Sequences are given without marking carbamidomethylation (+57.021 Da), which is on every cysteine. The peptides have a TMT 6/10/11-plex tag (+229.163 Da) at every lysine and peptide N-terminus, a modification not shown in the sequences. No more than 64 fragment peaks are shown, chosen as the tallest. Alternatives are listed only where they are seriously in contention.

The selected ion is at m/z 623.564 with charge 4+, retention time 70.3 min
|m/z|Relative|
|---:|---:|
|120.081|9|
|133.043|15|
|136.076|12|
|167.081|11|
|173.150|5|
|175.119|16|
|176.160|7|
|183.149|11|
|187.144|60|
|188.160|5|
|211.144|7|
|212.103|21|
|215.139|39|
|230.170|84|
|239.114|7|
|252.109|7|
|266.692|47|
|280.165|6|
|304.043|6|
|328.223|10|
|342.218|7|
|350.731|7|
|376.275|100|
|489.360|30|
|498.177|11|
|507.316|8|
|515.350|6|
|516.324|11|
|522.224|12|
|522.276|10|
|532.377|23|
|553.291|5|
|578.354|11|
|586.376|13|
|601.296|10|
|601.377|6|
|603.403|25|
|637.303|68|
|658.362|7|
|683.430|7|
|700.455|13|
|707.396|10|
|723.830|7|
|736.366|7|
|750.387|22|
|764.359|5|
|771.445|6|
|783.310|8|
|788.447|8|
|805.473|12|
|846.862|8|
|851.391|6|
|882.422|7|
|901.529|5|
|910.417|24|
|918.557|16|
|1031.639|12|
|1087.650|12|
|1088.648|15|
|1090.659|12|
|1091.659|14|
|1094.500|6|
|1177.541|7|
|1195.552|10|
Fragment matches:
- y1 +K, 376.28
- y2 +I, 489.36
- y3 +N, 603.40
- y4 +P, 700.46
- y4++, 350.73
- b2 +YE, 522.28
- b3 +D, 637.30
- b4 +I, 750.39
- b5 +C, 910.42
- b7 +PS, 1094.50
- b8 +T, 1195.55
- b10++ +HN, 723.83
- b12++ +MD, 846.86
- y3-NH3, 586.38
- y4-NH3, 683.43
- y4-NH3++, 342.22
- b8-H2O, 1177.54
- a5, 882.42
- internal HNMD, 498.18
- immonium C(cam), 133.04
- immonium Y, 136.08
- tag ion, 230.17
Peptide: YEDICPSTHNMDVPNIK
Assignment confidence: confident, 99%
Other contenders: none close
Modifications: only the fixed ones; Calculated mass: 2490.2289 Da; Cleavages seen: 12 of 16

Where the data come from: Sample organism: Mus musculus. Sample conditions: material: liver. Proteins were digested with trypsin. Spectrometer: Q Exactive HF.